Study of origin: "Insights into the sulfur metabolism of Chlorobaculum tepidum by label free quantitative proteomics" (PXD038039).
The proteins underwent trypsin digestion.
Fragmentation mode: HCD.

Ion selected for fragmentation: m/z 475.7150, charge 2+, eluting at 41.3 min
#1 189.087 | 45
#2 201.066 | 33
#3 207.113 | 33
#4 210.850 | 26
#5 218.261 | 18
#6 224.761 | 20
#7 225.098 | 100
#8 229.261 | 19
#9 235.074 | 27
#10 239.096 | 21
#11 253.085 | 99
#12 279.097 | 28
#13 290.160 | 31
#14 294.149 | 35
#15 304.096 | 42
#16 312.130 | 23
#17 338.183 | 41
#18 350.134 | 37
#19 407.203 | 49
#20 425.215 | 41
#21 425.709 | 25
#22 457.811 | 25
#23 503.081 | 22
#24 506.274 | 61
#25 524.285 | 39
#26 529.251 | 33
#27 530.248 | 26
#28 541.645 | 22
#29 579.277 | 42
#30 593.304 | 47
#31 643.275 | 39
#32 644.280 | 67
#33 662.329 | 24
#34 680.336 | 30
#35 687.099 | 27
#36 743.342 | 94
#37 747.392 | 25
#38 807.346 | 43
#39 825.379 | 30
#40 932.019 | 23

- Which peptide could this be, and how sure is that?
  HSLSVSSSM(ox)
Match confidence: secure

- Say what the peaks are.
  189.09 y2-64
225.10 b2
235.07 y2-18
253.09 y2
338.18 b3
407.20 b4-18
425.22 b4
506.27 b5-18
524.29 b5
593.30 b6-18
680.34 b7-18